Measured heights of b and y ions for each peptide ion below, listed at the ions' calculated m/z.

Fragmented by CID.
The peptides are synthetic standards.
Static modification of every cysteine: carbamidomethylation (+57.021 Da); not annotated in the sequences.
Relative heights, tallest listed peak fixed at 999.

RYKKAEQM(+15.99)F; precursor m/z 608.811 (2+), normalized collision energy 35
* 313.122 30 = y2
* 320.172 20 = b2
* 441.180 20 = y3
* 448.267 30 = b3
* 452.754 70 = b7^2
* 526.271 190 = b8^2
* 530.760 20 = y8^2
* 570.223 20 = y4
* 576.362 999 = b4
* 641.260 10 = y5
* 647.399 40 = b5
* 769.355 30 = y6
* 776.441 100 = b6
* 904.500 40 = b7

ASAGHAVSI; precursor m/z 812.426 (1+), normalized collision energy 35
* 424.194 110 = b5
* 495.231 380 = b6
* 526.298 30 = y5
* 583.320 50 = y6
* 594.299 999 = b7
* 654.357 70 = y7
* 681.331 320 = b8
* 741.389 10 = y8

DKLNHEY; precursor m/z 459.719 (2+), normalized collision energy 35
* 182.081 290 = y1
* 244.129 100 = b2
* 281.616 20 = y4^2
* 304.661 30 = b5^2
* 311.124 200 = y2
* 357.213 90 = b3
* 369.182 999 = b6^2
* 402.206 490 = y6^2
* 448.183 120 = y3
* 471.256 20 = b4
* 562.226 150 = y4
* 608.315 230 = b5
* 675.310 320 = y5
* 737.358 360 = b6

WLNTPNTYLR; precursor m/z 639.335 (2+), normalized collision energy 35
* 288.203 50 = y2
* 300.171 280 = b2
* 382.208 10 = y6^2
* 414.214 110 = b3
* 451.266 50 = y3
* 489.754 30 = y8^2
* 515.261 210 = b4
* 546.296 30 = y9^2
* 552.314 40 = y4
* 612.314 20 = b5
* 666.357 20 = y5
* 763.410 809 = y6
* 864.457 290 = y7
* 978.500 999 = y8
* 1091.584 50 = y9
* 1103.552 20 = b9

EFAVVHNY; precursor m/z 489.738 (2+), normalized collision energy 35
* 182.081 40 = y1
* 277.118 30 = b2
* 296.124 20 = y2
* 316.164 20 = y5^2
* 348.155 20 = b3
* 351.682 30 = y6^2
* 399.201 40 = b7^2
* 425.216 10 = y7^2
* 433.183 200 = y3
* 447.224 30 = b4
* 532.251 999 = y4
* 631.320 130 = y5
* 702.357 110 = y6
* 797.394 30 = b7
* 849.425 30 = y7

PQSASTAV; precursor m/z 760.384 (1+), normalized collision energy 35
* 226.119 178 = b2
* 313.151 178 = b3
* 377.203 36 = y4
* 384.188 380 = b4
* 448.240 71 = y5
* 471.220 190 = b5
* 535.272 155 = y6
* 572.267 464 = b6
* 643.305 999 = b7
* 663.331 36 = y7

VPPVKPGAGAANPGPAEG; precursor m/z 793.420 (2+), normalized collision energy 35
* 373.172 45 = y4
* 393.250 22 = b4
* 430.193 11 = y5
* 521.345 45 = b5
* 527.246 517 = y6
* 641.289 79 = y7
* 691.383 56 = b16^2
* 695.360 999 = y16^2
* 712.326 11 = y8
* 746.456 34 = b8
* 755.904 180 = b17^2
* 840.385 22 = y10
* 874.515 22 = b10
* 945.552 56 = b11
* 1059.595 393 = b12
* 1065.496 314 = y13
* 1193.591 67 = y14
* 1213.669 45 = b14
* 1389.712 101 = y16

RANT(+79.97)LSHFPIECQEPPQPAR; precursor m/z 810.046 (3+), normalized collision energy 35
* 284.664 10 = y5^2
* 333.190 40 = y6^2
* 342.188 20 = b3
* 343.209 200 = y3
* 362.163 10 = b6^2
* 397.711 10 = y7^2
* 430.692 100 = b7^2
* 461.741 20 = y8^2
* 471.267 30 = y4
* 504.227 130 = b8^2
* 523.202 20 = b4
* 541.756 20 = y9^2
* 552.753 40 = b9^2
* 568.320 70 = y5
* 606.277 30 = y10^2
* 609.295 100 = b10^2
* 636.286 70 = b5
* 662.819 60 = y11^2
* 665.373 999 = y6
* 673.816 120 = b11^2
* 711.346 380 = y12^2
* 723.319 60 = b6
* 753.832 90 = b12^2
* 784.880 200 = y13^2
* 794.416 200 = y7
* 817.861 40 = b13^2
* 853.409 60 = y14^2
* 860.377 110 = b7
* 882.382 529 = b14^2
* 896.925 100 = y15^2
* 922.474 100 = y8
* 930.909 40 = b15^2
* 953.467 120 = y16^2
* 979.435 30 = b16^2
* 1007.446 220 = b8
* 1043.974 260 = y17^2
* 1082.505 120 = y9
* 1091.991 30 = b18^2
* 1100.996 30 = y18^2
* 1104.499 10 = b9
* 1127.509 60 = b19^2
* 1136.514 20 = y19^2
* 1211.547 110 = y10
* 1217.583 40 = b10
* 1324.631 20 = y11
* 1346.625 20 = b11
* 1421.684 150 = y12
* 1568.753 20 = y13
* 1763.757 20 = b14

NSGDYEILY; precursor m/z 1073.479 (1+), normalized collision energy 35
* 374.131 24 = b4
* 408.249 12 = y3
* 537.292 95 = y4
* 666.237 202 = b6
* 700.355 24 = y5
* 779.321 630 = b7
* 892.405 999 = b8